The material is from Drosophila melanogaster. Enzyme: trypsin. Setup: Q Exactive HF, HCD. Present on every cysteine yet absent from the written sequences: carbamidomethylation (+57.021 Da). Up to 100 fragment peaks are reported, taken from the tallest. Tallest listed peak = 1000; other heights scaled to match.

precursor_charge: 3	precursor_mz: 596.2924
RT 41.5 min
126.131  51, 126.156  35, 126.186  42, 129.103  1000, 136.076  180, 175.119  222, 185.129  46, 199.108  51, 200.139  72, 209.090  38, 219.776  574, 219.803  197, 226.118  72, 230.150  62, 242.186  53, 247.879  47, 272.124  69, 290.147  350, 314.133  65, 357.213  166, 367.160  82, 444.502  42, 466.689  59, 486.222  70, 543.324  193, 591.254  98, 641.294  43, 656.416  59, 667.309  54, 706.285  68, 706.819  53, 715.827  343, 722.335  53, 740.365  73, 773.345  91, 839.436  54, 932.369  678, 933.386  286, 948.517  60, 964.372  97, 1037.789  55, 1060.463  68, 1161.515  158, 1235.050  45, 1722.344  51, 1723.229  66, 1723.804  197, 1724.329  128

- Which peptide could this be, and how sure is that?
  IKDPTATKPEDWDDR
Est. probability: 99%

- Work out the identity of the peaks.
  175.119: y1 | 290.147: y2 | 591.254: y4 | 706.285: y5 | 932.369: y7 | 466.689: y7^2 | 1060.463: y8 | 1161.515: y9 | 667.309: y11^2 | 715.827: y12^2 | 773.345: y13^2 | 242.186: b2 | 357.213: b3 | 706.819: y12-H2O^2 | 740.365: b13-H2O^2 | 314.133: internal DPT

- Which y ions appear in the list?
  y1, y2, y4, y5, y7, y8, y9, y11, y12 and y13.

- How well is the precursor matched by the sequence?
  A theoretical m/z of 596.2917 puts the error at +1.1 ppm.

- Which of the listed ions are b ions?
  b2 and b3.

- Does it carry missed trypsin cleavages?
  Number missed: 1, directly after K2.